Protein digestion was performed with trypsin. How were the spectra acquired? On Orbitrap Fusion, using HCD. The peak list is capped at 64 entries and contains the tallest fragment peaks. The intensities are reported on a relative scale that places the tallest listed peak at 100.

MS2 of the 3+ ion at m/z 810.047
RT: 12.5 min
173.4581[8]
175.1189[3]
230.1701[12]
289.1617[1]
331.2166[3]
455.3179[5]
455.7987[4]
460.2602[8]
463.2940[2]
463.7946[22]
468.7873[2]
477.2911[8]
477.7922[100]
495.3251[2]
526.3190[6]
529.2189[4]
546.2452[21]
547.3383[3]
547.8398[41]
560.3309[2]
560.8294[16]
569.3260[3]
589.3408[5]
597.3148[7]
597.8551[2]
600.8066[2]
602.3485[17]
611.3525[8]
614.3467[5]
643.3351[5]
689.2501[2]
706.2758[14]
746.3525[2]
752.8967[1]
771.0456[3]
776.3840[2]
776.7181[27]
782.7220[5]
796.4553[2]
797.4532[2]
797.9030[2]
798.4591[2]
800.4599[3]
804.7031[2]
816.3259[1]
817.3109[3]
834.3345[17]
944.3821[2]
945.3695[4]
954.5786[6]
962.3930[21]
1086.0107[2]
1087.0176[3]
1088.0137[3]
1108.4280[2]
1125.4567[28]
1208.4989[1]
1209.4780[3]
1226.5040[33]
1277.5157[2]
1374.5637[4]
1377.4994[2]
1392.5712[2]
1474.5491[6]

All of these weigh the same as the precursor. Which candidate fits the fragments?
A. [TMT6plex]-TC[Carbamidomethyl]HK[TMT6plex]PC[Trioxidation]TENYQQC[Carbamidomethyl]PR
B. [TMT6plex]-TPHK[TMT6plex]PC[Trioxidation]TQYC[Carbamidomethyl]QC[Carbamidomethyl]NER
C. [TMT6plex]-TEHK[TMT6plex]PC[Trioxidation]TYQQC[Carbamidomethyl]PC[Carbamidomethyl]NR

C ([TMT6plex]-TEHK[TMT6plex]PC[Trioxidation]TYQQC[Carbamidomethyl]PC[Carbamidomethyl]NR).

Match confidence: probable
Annotation:
ion	m/z
b4++	477.7922
y9	1226.5040
y8	1125.4567
y7	962.3930
y4	546.2452
y6	834.3345
y5	706.2758
cleaved tag	230.1701
b2	460.2602
b3	597.3148
b5++	526.3190
y11	1474.5491
b4	954.5786
b7-H2O++	643.3351
int(K[TMT6plex]P)	455.3179
y7-NH3	945.3695
y4-NH3	529.2189
y6-NH3	817.3109
y9-NH3	1209.4780
b1	331.2166
a3	569.3260
y1	175.1189
b4-H2O++	468.7873
y10++	689.2501
y10	1377.4994
y8-NH3	1108.4280
int(HK[TMT6plex])	495.3251
b9++	797.9030
y9-H2O	1208.4989
y2	289.1617